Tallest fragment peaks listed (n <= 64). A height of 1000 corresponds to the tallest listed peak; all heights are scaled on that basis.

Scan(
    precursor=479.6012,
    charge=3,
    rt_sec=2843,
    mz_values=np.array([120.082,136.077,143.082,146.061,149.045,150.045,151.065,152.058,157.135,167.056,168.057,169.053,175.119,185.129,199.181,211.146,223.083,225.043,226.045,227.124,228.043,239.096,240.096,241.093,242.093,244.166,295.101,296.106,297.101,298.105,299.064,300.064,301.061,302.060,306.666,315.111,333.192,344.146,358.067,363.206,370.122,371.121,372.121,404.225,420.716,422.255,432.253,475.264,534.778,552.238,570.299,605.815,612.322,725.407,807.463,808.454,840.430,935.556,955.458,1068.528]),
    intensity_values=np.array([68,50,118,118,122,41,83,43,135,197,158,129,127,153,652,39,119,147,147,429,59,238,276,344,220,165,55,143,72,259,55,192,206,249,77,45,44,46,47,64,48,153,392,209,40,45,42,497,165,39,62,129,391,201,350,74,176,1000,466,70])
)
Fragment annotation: y1 +R at 175.119 | y3 +SA at 333.192 | y4 +A at 404.225 | y5 +A at 475.264 | y6 +H at 612.322 | y6^2 at 306.666 | y7 +L at 725.407 | y7^2 at 363.206 | y8 +D at 840.430 | y8^2 at 420.716 | y9 +D at 955.458 | y10 +I at 1068.528 | y10^2 at 534.778 | y11^2 +A at 570.299 | y12^2 +A at 605.815 | b8-18 at 807.463 | a2 at 199.181 | int(IDD) at 344.146
Candidate peptides:
1) LLAAIDDLHAASAR, probability 99%
Modifications: none
Molecular formula: C62H105N19O20
Theoretical neutral mass: 1435.7783 Da
Error: +2.4 ppm
Share of listed intensity explained: 36%
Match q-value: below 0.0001
Protein: Transcriptional regulator, GntR family (BruAb1_1703, Q57BG2)
Location: 153-166
Species: Brucella abortus
Order not fixed by the main ion series: S12-A13

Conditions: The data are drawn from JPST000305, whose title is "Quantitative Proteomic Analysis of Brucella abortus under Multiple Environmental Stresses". Organism: Brucella abortus. Sample details: strain: 104-M; material: cells. The digestion used trypsin. Instrument of acquisition: Q Exactive.